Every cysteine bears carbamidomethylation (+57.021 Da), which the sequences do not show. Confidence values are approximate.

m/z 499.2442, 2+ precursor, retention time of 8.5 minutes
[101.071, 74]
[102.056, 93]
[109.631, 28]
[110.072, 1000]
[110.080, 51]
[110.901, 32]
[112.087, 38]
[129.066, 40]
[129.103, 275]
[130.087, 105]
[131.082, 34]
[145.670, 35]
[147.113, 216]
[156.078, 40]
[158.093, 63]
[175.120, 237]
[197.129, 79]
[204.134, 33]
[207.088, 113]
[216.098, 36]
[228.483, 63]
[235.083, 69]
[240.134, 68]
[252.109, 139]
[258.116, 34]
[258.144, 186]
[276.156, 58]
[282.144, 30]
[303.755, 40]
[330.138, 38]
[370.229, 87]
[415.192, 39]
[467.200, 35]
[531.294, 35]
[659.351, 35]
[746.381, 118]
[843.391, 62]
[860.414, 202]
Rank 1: HNSQVQER
Estimated probability: 99%
Monoisotopic mass: 996.4737 Da
Precursor error: +0.1 ppm
Share of listed intensity explained: 52%
Cleavages seen: 4 of 7
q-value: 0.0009
Protein's organism: Drosophila melanogaster
Measured neutral mass: 996.474 Da
Residues whose order the peaks leave open: H1-N2, V5-E7
Labelled peaks: H immonium 110.07 | y1 175.12 | b2 252.11 | y6 746.38 | E immonium 102.06 | Q immonium 101.07 | b2-NH3 235.08 | y1-NH3 158.09 | y7-NH3 843.39 | y3-NH3 415.19 | R-NH3 immonium 112.09 | internal-SQ 216.10 | b4 467.20 | y5 659.35 | y4 531.29

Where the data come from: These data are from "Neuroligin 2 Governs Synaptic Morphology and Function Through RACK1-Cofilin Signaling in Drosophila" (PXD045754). The sample is from Drosophila melanogaster. Pull-down of protein complexes from Drosophila adult head lysates with GFP-Trap agarose or GST antibody plus Protein A/G agarose; trypsin digestion; LC-MS/MS on Q Exactive; searched against UniProt Drosophila proteins. Sample conditions: extract: affinity pull-down. The peptides come from proteins digested with trypsin. Instrument: Q Exactive, HCD.